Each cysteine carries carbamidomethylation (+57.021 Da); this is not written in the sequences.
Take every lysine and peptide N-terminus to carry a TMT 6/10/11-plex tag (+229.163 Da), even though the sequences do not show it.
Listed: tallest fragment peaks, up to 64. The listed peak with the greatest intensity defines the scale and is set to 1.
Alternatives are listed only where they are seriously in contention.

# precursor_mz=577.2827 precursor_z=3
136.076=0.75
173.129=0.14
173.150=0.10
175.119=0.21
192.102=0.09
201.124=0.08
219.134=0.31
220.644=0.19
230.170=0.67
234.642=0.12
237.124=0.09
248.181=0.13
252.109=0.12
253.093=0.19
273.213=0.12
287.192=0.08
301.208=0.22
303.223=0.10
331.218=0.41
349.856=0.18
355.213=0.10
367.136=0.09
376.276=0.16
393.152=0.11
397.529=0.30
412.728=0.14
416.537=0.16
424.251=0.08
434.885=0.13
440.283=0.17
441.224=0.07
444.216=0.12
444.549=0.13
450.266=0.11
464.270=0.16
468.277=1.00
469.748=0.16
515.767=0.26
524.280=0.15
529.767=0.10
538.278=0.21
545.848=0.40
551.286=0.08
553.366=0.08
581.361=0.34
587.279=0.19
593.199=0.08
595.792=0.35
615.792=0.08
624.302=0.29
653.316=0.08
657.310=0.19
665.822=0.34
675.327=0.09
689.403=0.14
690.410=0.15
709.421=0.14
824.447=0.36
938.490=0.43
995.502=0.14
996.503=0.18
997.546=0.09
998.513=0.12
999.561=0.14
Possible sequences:
#1 THIQDNHDGTYTV - 99%
Mods: only the fixed ones; Formula: C71[13C]4H113N20[15N]O26; Monoisotopic mass: 1728.8270 Da; Mass error: -0.4 ppm; Matched intensity: 59%; Cleavages seen: 10 of 12; Protein's organism: Homo sapiens; Order not shown by the fragments: T10-Y11, T12-V13
Peak annotations:
136.076  imm Y
201.124  y2-H2O
219.134  y2
230.170  cleaved tag
234.642  b2 2+
252.109  internal NH
253.093  internal HD
303.223  a1
331.218  b1
355.213  b4 2+
367.136  internal DNH
412.728  b5 2+
440.283  a2
450.266  b2-H2O
468.277  b2
469.748  b6 2+
529.767  b7-NH3 2+
538.278  b7 2+
553.366  a3
581.361  b3
587.279  b8-NH3 2+
595.792  b8 2+
615.792  b9-NH3 2+
624.302  b9 2+
665.822  b10-H2O 2+
709.421  b4
824.447  b5
938.490  b6

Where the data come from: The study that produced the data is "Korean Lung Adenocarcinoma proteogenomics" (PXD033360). Sample source (organism): Homo sapiens. Sample details: material: lung tissue; clinical group: never-smoker lung adenocarcinoma without EGFR or ALK alteration; extract: tryptic peptides, high-pH reversed-phase fraction, global proteome; fraction: 15. Digestion was done with trypsin. For these measurements the instrument was Q Exactive and fragmentation was done by HCD.